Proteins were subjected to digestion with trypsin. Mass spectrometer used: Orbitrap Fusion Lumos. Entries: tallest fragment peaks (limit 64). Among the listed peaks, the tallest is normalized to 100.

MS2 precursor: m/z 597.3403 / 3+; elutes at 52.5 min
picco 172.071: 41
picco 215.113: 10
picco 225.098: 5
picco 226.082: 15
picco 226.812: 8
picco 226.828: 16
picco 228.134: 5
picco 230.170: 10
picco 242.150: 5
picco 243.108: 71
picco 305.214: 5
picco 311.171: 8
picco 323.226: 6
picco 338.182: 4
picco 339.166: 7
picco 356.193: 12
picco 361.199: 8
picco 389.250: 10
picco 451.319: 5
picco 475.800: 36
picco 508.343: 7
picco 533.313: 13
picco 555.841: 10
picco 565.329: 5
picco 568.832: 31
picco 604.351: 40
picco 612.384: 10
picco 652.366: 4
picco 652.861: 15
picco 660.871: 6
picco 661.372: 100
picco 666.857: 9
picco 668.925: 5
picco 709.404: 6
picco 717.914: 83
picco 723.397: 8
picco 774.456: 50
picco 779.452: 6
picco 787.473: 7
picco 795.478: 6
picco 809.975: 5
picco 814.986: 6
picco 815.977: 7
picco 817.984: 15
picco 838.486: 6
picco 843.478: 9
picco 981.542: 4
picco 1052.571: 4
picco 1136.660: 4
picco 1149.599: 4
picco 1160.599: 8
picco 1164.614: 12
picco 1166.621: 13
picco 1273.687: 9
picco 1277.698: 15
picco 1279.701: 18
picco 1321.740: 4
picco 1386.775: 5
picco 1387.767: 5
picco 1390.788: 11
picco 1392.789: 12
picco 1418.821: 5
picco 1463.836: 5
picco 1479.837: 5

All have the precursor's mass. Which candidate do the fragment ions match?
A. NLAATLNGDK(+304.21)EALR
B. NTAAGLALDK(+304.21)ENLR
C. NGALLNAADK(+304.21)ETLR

Option: C; peptide: NGALLNAADK(+304.21)ETLR.

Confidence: 99%
Fragment ions:
- y3, 389.250
- y5^2, 475.800
- y6^2, 533.313
- y7, 1136.660
- y7^2, 568.832
- y8^2, 604.351
- y9, 1321.740
- y9^2, 661.372
- y10^2, 717.914
- y11^2, 774.456
- y12^2, 809.975
- y13^2, 838.486
- b2, 172.071
- b3, 243.108
- b4, 356.193
- y9-H2O^2, 652.366
- y9-NH3^2, 652.861
- y10-NH3^2, 709.404
- b3-H2O, 225.098
- b3-NH3, 226.082
- b4-H2O, 338.182
- b4-NH3, 339.166
- a3, 215.113
- internal LN, 228.134
- internal GAL, 242.150
- whole tag, 305.214